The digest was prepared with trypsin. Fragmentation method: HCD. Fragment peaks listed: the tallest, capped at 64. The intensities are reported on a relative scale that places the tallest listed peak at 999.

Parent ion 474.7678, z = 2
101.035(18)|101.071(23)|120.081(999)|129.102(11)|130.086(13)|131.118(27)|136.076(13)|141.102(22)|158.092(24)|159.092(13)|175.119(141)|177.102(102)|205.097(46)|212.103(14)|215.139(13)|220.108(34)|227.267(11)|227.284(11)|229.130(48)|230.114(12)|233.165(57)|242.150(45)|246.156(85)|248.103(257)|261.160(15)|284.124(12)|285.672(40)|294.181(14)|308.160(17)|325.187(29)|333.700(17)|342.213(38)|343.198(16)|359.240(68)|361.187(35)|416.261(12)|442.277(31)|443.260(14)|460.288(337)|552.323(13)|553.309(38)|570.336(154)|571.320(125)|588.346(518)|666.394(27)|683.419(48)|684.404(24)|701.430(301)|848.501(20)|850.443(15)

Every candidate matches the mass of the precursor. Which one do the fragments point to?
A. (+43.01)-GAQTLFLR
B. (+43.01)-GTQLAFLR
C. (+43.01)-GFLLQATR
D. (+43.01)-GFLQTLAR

Option: D; peptide: (+43.01)-GFLQTLAR.

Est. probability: 90%
Marked peaks:
175.119	y1
246.156	y2
359.240	y3
460.288	y4
588.346	y5
701.430	y6
848.501	y7
101.035	b1
248.103	b2
361.187	b3
158.092	y1-NH3
229.130	y2-NH3
342.213	y3-NH3
442.277	y4-H2O
443.260	y4-NH3
570.336	y5-H2O
571.320	y5-NH3
285.672	y5-H2O^2
683.419	y6-H2O
684.404	y6-NH3
220.108	a2
212.103	int QT-H2O
215.139	int TL
230.114	int QT
233.165	int FL-CO
242.150	int LQ
261.160	int FL
325.187	int LQT-H2O
343.198	int LQT
101.071	imm Q
120.081	imm F